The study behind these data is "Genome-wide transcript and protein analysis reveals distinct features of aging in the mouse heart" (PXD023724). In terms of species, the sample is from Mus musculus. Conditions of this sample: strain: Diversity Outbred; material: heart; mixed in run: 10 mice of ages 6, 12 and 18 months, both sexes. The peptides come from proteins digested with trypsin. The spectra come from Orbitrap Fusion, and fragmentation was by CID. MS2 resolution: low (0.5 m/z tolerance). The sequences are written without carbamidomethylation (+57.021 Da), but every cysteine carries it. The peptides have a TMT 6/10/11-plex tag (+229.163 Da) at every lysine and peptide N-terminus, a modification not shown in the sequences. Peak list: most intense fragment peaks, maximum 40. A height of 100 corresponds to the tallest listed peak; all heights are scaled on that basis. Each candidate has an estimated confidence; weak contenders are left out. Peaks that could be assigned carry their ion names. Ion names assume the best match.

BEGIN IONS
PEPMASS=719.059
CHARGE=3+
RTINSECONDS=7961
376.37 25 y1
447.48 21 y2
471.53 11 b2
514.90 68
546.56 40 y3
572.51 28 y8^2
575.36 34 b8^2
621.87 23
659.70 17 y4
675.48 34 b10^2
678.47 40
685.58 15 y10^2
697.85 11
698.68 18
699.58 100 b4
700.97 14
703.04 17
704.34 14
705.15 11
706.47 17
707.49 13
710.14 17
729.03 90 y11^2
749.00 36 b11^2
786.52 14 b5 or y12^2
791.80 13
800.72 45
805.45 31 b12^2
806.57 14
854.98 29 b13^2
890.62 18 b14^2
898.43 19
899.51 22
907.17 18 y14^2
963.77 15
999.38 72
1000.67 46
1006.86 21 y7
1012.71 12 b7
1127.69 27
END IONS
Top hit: LQLDSPEDAEFIVAK, carrying a sodium ion in place of a proton (+21.982 Da) at an undetermined site (90%)
Source protein: 26S proteasome non-ATPase regulatory subunit 3 (Psmd3, P14685)
Protein positions: 422-436
Protein's organism: Mus musculus